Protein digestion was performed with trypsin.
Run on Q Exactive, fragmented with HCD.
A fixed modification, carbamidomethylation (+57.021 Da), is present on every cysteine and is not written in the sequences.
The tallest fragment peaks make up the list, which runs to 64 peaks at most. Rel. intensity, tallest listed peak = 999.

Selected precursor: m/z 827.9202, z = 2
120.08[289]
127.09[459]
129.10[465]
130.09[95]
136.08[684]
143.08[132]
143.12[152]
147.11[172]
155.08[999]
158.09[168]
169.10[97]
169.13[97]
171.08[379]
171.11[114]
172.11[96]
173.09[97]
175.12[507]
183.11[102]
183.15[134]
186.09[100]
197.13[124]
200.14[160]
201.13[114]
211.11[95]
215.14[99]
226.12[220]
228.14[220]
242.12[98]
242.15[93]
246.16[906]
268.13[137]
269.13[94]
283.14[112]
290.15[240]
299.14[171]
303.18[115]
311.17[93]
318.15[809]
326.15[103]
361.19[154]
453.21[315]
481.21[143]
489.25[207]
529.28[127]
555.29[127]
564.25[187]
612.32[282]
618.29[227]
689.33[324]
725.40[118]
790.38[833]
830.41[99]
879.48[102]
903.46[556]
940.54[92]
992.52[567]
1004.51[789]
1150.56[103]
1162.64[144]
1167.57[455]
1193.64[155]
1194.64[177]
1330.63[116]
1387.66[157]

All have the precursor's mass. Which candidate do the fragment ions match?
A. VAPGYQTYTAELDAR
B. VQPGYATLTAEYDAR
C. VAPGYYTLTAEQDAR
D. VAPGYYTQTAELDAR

C, sequence VAPGYYTLTAEQDAR.

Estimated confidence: 99%
Peak annotations:
- Imm-Y, 136.08
- a2, 143.12
- y1-17, 158.09
- b2, 171.11
- y1, 175.12
- internal-APG, 226.12
- y2, 246.16
- internal-PGY, 318.15
- y3, 361.19
- y4, 489.25
- y5, 618.29
- y6, 689.33
- y7, 790.38
- y8, 903.46
- y9, 1004.51
- y10, 1167.57
- y11, 1330.63
- y12, 1387.66